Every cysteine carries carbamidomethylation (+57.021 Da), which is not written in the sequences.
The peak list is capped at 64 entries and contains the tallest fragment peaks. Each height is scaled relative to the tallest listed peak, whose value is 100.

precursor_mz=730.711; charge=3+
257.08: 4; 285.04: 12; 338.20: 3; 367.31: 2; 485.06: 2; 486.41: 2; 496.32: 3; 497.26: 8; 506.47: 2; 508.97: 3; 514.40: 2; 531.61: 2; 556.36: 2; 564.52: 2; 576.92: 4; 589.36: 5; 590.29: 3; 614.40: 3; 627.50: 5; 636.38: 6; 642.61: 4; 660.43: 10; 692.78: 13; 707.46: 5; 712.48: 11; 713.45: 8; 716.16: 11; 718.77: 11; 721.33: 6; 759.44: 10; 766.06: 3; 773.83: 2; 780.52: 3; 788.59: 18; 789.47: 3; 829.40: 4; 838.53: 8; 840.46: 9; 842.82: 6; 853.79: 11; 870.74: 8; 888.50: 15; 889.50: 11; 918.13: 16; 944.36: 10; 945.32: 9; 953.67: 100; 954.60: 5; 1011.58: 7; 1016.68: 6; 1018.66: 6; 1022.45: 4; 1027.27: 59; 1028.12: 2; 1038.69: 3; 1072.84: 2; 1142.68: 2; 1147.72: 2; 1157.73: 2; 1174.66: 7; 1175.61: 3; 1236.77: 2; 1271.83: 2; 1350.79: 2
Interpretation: HFAEELLNGYKEVATNAGVK (99%)
Elemental formula: C98H152N26O31
Bonds covered: 14 of 19
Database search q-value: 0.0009
Species: Staphylococcus aureus
Order not fixed by the main ion series: T15-V19
Peak labels:
257.08: 4 "a2"; 285.04: 12 "b2"; 338.20: 3 "b3-H2O"; 367.31: 2 "?"; 485.06: 2 "?"; 486.41: 2 "?"; 496.32: 3 "?"; 497.26: 8 "b9-H2O^2"; 506.47: 2 "b9^2"; 508.97: 3 "y10^2"; 514.40: 2 "?"; 531.61: 2 "?"; 556.36: 2 "?"; 564.52: 2 "?"; 576.92: 4 "?"; 589.36: 5 "y6"; 590.29: 3 "?"; 614.40: 3 "b5"; 627.50: 5 "?"; 636.38: 6 "?"; 642.61: 4 "?"; 660.43: 10 "y7"; 692.78: 13 "?"; 707.46: 5 "b12-H2O^2"; 712.48: 11 "?"; 713.45: 8 "?"; 716.16: 11 "b12^2"; 718.77: 11 "?"; 721.33: 6 "?"; 759.44: 10 "y8"; 766.06: 3 "b13^2"; 773.83: 2 "?"; 780.52: 3 "?"; 788.59: 18 "?"; 789.47: 3 "?"; 829.40: 4 "?"; 838.53: 8 "?"; 840.46: 9 "b7"; 842.82: 6 "?"; 853.79: 11 "y16^2"; 870.74: 8 "?"; 888.50: 15 "y9"; 889.50: 11 "y9 M+1"; 918.13: 16 "y17^2"; 944.36: 10 "?"; 945.32: 9 "?"; 953.67: 100 "y18^2"; 954.60: 5 "?"; 1011.58: 7 "b9"; 1016.68: 6 "y10"; 1018.66: 6 "?"; 1022.45: 4 "b19^2"; 1027.27: 59 "y19^2"; 1028.12: 2 "?"; 1038.69: 3 "?"; 1072.84: 2 "?"; 1142.68: 2 "?"; 1147.72: 2 "?"; 1157.73: 2 "?"; 1174.66: 7 "b10"; 1175.61: 3 "b10 M+1"; 1236.77: 2 "y12"; 1271.83: 2 "?"; 1350.79: 2 "y13"

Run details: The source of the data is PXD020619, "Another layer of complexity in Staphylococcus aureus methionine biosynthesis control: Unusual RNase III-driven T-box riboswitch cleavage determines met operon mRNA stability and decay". Origin (species): Staphylococcus aureus subsp. aureus str. Newman. Experimental condition: strain: Newman; material: cells; medium: chemically defined medium without methionine; treatment: methionine addition after methionine deprivation; dose: 10 mM methionine. The digesting enzyme was trypsin. Fragment masses are of low resolution, good to about 0.5 m/z.